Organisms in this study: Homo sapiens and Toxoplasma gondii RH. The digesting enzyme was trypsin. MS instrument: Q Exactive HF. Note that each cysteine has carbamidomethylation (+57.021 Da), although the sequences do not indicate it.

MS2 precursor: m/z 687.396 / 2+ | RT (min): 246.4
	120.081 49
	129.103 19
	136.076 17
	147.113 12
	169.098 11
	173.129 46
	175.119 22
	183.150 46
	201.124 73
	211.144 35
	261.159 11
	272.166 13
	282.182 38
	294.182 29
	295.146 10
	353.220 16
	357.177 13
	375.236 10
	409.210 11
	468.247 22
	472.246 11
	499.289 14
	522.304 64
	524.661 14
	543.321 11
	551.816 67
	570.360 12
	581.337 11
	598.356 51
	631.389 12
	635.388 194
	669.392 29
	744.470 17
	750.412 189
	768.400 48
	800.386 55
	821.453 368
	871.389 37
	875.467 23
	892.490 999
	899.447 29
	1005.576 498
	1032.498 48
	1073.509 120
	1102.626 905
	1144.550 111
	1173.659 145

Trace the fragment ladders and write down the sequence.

Precursor neutral mass is 1372.777 Da (m/z 687.396, charge state 2+).

y-ion ladder, read starting at the C-terminus, from H2O plus a proton (19.018):
y1 175.119: +156.101 = R
y3 375.236: +200.117 = maybe L/I + S, or T + V; order not shown
y4 522.304: +147.068 = F
y5 635.388: +113.084 = L/I
y6 750.412: +115.024 = D
y7 821.453: +71.041 = A
y8 892.490: +71.037 = A
y9 1005.576: +113.086 = L/I
y10 1102.626: +97.050 = P
y11 1173.659: +71.033 = A
Difference between MH+ and the last y ion: 200.13 = maybe L/I + S, or T + V; order not shown

Combined: [200.13]APLAADLF[200.117]R. These steps give only the mass of each gap. Mass does not tell L from I, so L stands for either.

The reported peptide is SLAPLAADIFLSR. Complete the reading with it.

Gap 200.13 -> SL (200.116)
Gap 200.117 -> LS (200.116)
Whole peptide: calculated 1372.771 Da, measured 1372.777.

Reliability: confident
Ions assigned: y1 at 175.119, y3 at 375.236, y4 at 522.304, y5 at 635.388, y6 at 750.412, y7 at 821.453, y8 at 892.490, y9 at 1005.576, y10 at 1102.626, y10++ at 551.816, y11 at 1173.659, b2 at 201.124, y8-NH3 at 875.467, a2 at 173.129, int AP at 169.098, int PL-CO at 183.150, int PL at 211.144, int IF at 261.159, int LAP at 282.182, int APLA at 353.220, int PLAAD at 468.247, immonium F at 120.081